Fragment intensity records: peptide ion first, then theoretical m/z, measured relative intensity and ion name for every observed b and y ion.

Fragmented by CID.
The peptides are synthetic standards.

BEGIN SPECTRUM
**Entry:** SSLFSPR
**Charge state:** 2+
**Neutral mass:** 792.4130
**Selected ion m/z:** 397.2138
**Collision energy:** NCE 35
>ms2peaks
175.071 (18) <b2> / 175.119 (18) <y1> / 272.172 (7) <y2> / 288.155 (16) <b3> / 310.182 (55) <y5^2> / 353.698 (2) <y6^2> / 359.204 (48) <y3> / 435.224 (19) <b4> /
506.272 (100) <y4> / 522.256 (3) <b5> / 619.309 (52) <b6> / 619.356 (52) <y5> / 706.388 (1) <y6>
END SPECTRUM

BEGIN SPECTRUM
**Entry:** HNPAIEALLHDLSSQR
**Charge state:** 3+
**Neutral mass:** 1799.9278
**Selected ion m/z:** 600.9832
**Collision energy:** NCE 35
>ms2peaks
175.085 (1) <b3^2> / 175.119 (1) <y1> / 239.124 (1) <y4^2> / 252.109 (15) <b2> / 267.145 (1) <b5^2> / 303.178 (1) <y2> / 331.666 (1) <b6^2> / 349.162 (1) <b3> /
353.180 (1) <y6^2> / 367.185 (2) <b7^2> / 390.210 (2) <y3> / 420.199 (1) <b4> / 421.709 (8) <y7^2> / 423.727 (2) <b8^2> / 477.242 (5) <y4> / 478.251 (4) <y8^2> /
533.283 (2) <b5> / 534.793 (2) <y9^2> / 548.799 (8) <b10^2> / 570.312 (6) <y10^2> / 590.326 (8) <y5> / 606.312 (1) <b11^2> / 634.833 (1) <y11^2> / 662.326 (5) <b6> /
662.854 (5) <b12^2> / 691.375 (3) <y12^2> / 705.353 (11) <y6> / 706.370 (6) <b13^2> / 726.894 (2) <y13^2> / 733.363 (4) <b7> / 749.886 (1) <b14^2> / 775.420 (100) <y14^2> /
813.915 (1) <b15^2> / 832.442 (30) <y15^2> / 842.411 (12) <y7> / 846.447 (6) <b8> / 955.496 (5) <y8> / 959.531 (5) <b9> / 1068.580 (1) <y9> / 1096.590 (1) <b10> /
1139.617 (1) <y10> / 1268.659 (1) <y11> / 1381.743 (1) <y12>
END SPECTRUM

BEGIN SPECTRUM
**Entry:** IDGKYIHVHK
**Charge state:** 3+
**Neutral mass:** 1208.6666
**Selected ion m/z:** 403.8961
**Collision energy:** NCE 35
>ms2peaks
147.113 (4) <y1> / 229.118 (21) <b2> / 260.653 (1) <y4^2> / 284.172 (1) <y2> / 286.140 (1) <b3> / 289.153 (1) <b5^2> / 317.195 (1) <y5^2> / 345.695 (1) <b6^2> /
383.240 (11) <y3> / 414.224 (3) <b7^2> / 414.235 (3) <b4> / 462.774 (2) <y7^2> / 463.758 (1) <b8^2> / 491.285 (100) <y8^2> / 520.299 (4) <y4> / 532.288 (29) <b9^2> /
548.799 (58) <y9^2> / 577.298 (1) <b5> / 633.383 (1) <y5> / 690.382 (2) <b6> / 796.446 (2) <y6> / 827.441 (1) <b7> / 926.509 (1) <b8>
END SPECTRUM

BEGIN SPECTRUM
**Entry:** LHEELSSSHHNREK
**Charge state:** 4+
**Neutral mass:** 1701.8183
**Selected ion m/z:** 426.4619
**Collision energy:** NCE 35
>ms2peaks
126.079 (1) <b2^2> / 138.581 (1) <y2^2> / 147.113 (1) <y1> / 190.600 (1) <b3^2> / 216.632 (1) <y3^2> / 251.150 (11) <b2> / 255.121 (2) <b4^2> / 273.653 (1) <y4^2> /
274.144 (2) <y6^3> / 303.155 (4) <y7^3> / 311.663 (6) <b5^2> / 332.165 (17) <y8^3> / 342.183 (6) <y5^2> / 355.179 (11) <b6^2> / 361.176 (23) <y9^3> / 380.193 (6) <b3> /
398.695 (22) <b7^2> / 398.871 (22) <y10^3> / 410.712 (23) <y6^2> / 442.211 (2) <b8^2> / 454.228 (16) <y7^2> / 476.564 (2) <b12^3> / 484.899 (5) <y12^3> / 497.744 (61) <y8^2> /
509.235 (31) <b4> / 519.578 (21) <b13^3> / 530.585 (18) <y13^3> / 541.260 (100) <y9^2> / 546.299 (3) <y4> / 579.270 (2) <b10^2> / 597.802 (4) <y10^2> / 622.320 (12) <b5> /
636.292 (1) <b11^2> / 662.324 (1) <y11^2> / 683.358 (1) <y5> / 709.352 (1) <b6> / 714.342 (1) <b12^2> / 726.845 (1) <y12^2> / 778.864 (1) <b13^2> / 820.417 (1) <y6>
END SPECTRUM

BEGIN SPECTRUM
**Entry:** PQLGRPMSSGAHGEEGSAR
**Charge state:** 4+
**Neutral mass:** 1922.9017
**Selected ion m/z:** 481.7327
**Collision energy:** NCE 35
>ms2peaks
167.098 (1) <y3^2> / 175.119 (1) <y1> / 226.119 (8) <b2> / 246.156 (1) <y2> / 260.130 (1) <y5^2> / 276.666 (1) <b5^2> / 305.142 (1) <y9^3> / 324.149 (1) <y10^3> /
325.193 (1) <b6^2> / 333.188 (1) <y3> / 339.203 (2) <b3> / 353.160 (1) <y11^3> / 353.162 (1) <y7^2> / 382.171 (1) <y12^3> / 390.210 (6) <y4> / 396.224 (1) <b4> /
407.205 (8) <b12^3> / 421.691 (6) <y8^2> / 426.212 (5) <b13^3> / 434.229 (1) <b8^2> / 457.210 (2) <y9^2> / 458.202 (4) <y14^3> / 469.226 (9) <b14^3> / 477.745 (1) <b9^2> /
485.720 (1) <y10^2> / 506.256 (3) <b10^2> / 510.236 (1) <y15^3> / 512.240 (4) <b15^3> / 519.252 (7) <y5> / 529.237 (16) <y11^2> / 529.243 (16) <y16^3> / 541.774 (8) <b11^2> /
552.325 (4) <b5> / 560.258 (6) <b17^3> / 566.937 (100) <y17^3> / 572.753 (3) <y12^2> / 583.937 (2) <b18^3> / 609.624 (30) <y18^3> / 610.304 (14) <b12^2> / 638.273 (1) <y13^2> /
648.295 (4) <y6> / 649.378 (2) <b6> / 686.799 (3) <y14^2> / 703.336 (1) <b14^2> / 705.316 (12) <y7> / 764.850 (1) <y15^2> / 780.419 (1) <b7> / 793.360 (1) <y16^2> /
796.368 (1) <b16^2> / 839.884 (1) <b17^2> / 842.375 (1) <y8> / 875.402 (1) <b18^2> / 970.434 (1) <y10> / 1011.504 (1) <b10> / 1082.541 (1) <b11> / 1144.498 (1) <y12>
END SPECTRUM

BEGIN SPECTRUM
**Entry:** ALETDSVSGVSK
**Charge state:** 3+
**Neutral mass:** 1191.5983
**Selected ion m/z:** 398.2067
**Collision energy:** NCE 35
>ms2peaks
147.113 (4) <y1> / 167.110 (1) <y3^2> / 185.128 (34) <b2> / 234.145 (3) <y2> / 239.137 (2) <y5^2> / 288.671 (4) <y6^2> / 314.171 (28) <b3> / 332.187 (4) <y7^2> /
333.213 (6) <y3> / 389.701 (89) <y8^2> / 415.219 (4) <b4> / 440.225 (14) <y9^2> / 477.267 (19) <y5> / 504.746 (100) <y10^2> / 530.246 (6) <b5> / 561.288 (6) <y11^2> /
576.335 (4) <y6> / 617.278 (3) <b6> / 663.367 (4) <y7> / 716.346 (2) <b7> / 778.394 (2) <y8> / 860.400 (1) <b9> / 879.442 (1) <y9>
END SPECTRUM

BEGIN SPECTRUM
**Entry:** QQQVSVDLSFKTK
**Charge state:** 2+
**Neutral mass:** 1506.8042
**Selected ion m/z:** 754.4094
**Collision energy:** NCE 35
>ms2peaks
248.160 (7) <y2> / 257.124 (4) <b2> / 362.224 (1) <y6^2> / 376.255 (8) <y3> / 385.183 (9) <b3> / 469.271 (6) <y8^2> / 484.251 (9) <b4> / 523.324 (12) <y4> /
562.322 (4) <y10^2> / 571.283 (8) <b5> / 610.356 (26) <y5> / 626.351 (25) <y11^2> / 630.833 (8) <b11^2> / 670.352 (19) <b6> / 681.357 (24) <b12^2> / 690.380 (46) <y12^2> /
723.440 (100) <y6> / 785.379 (11) <b7> / 838.467 (37) <y7> / 898.463 (5) <b8> / 937.535 (18) <y8> / 985.495 (4) <b9> / 1024.567 (84) <y9> / 1123.636 (20) <y10> /
1132.563 (2) <b10> / 1251.694 (19) <y11> / 1260.658 (2) <b11> / 1361.706 (4) <b12> / 1379.753 (1) <y12>
END SPECTRUM

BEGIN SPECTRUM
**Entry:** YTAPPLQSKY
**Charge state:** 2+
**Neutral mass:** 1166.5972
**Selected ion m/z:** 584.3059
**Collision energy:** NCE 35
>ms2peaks
182.081 (3) <y1> / 265.118 (14) <b2> / 310.176 (2) <y2> / 319.679 (1) <y5^2> / 336.155 (4) <b3> / 368.205 (2) <y6^2> / 397.208 (8) <y3> / 416.732 (22) <y7^2> /
433.208 (1) <b4> / 452.250 (29) <y8^2> / 493.769 (4) <b9^2> / 502.774 (2) <y9^2> / 525.267 (4) <y4> / 530.261 (1) <b5> / 638.351 (1) <y5> / 643.345 (5) <b6> /
735.404 (13) <y6> / 771.404 (9) <b7> / 832.456 (100) <y7> / 858.436 (4) <b8> / 903.493 (47) <y8> / 986.531 (5) <b9> / 1004.541 (3) <y9>
END SPECTRUM

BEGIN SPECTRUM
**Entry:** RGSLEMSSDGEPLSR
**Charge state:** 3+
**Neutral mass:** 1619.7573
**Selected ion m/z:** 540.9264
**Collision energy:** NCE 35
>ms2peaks
175.119 (2) <y1> / 188.121 (1) <y3^2> / 214.130 (1) <b2> / 236.648 (34) <y4^2> / 262.151 (6) <y2> / 272.148 (1) <b5^2> / 301.162 (1) <b3> / 301.169 (1) <y5^2> /
329.680 (2) <y6^2> / 337.668 (2) <b6^2> / 375.235 (4) <y3> / 381.184 (13) <b7^2> / 387.193 (4) <y7^2> / 414.246 (3) <b4> / 424.700 (5) <b8^2> / 430.709 (10) <y8^2> /
472.288 (100) <y4> / 474.225 (14) <y9^2> / 482.214 (40) <b9^2> / 510.724 (11) <b10^2> / 543.289 (1) <b5> / 575.246 (81) <b11^2> / 601.330 (9) <y5> / 604.267 (1) <y11^2> /
623.772 (3) <b12^2> / 658.352 (33) <y6> / 674.329 (18) <b6> / 680.314 (7) <b13^2> / 704.325 (2) <y13^2> / 723.830 (6) <b14^2> / 732.835 (1) <y14^2> / 761.361 (12) <b7> /
773.379 (16) <y7> / 848.393 (4) <b8> / 860.411 (6) <y8> / 947.443 (2) <y9> / 963.420 (4) <b9> / 1020.441 (2) <b10> / 1078.483 (1) <y10> / 1149.484 (11) <b11>
END SPECTRUM